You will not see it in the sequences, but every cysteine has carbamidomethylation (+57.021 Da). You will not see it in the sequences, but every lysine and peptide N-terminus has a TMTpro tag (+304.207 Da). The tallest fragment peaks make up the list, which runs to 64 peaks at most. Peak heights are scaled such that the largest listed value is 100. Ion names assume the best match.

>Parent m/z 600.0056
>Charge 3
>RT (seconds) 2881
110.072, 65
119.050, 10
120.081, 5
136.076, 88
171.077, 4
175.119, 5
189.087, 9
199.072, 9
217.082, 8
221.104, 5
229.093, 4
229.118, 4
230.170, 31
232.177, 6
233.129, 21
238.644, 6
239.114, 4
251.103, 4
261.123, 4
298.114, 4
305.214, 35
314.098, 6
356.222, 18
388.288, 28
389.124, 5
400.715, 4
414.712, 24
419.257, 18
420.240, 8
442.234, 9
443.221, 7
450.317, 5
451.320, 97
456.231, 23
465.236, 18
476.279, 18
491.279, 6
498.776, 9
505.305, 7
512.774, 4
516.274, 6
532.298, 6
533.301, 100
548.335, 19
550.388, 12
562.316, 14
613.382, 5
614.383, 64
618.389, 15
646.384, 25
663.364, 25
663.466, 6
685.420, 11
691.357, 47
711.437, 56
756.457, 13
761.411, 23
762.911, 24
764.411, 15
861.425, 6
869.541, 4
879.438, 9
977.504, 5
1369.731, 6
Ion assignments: 451.320 (y1); 614.383 (y2); 685.420 (y3); 756.457 (y4); 869.541 (y5); 420.240 (b1); 491.279 (b2); 562.316 (b3); 691.357 (b4); 414.712 (b5++); 465.236 (b6++); 456.231 (b6-H2O++); 512.774 (b7-H2O++); 663.364 (a4); 221.104 (internal-HT-H2O); 239.114 (internal-HT); 110.072 (immonium H); 136.076 (immonium Y); 305.214 (tag ion)
Match: DAAEHTLAAYK
Probability correct: 99%
Modifications: only the fixed ones | Elemental formula: C68[13C]14H130N16[15N]4O24 | Theoretical neutral mass: 1796.9918 Da | Mass error: +1.8 ppm | Intensity explained: 48% | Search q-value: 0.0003 | Order taken from the database: none
Likely co-fragmented peptide: NGGIDTDKDYPYK, 4+, precursor 600.34. Ions: 476.279 (b2); 533.301 (b3); 646.384 (b4); 711.437 (y3); 761.411 (b5)

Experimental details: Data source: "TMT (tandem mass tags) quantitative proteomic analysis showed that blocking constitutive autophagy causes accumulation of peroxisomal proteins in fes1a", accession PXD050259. The sample originates from Arabidopsis thaliana. Proteins were digested with trypsin. Tandem mass spectra were obtained on Q Exactive HF by means of HCD fragmentation.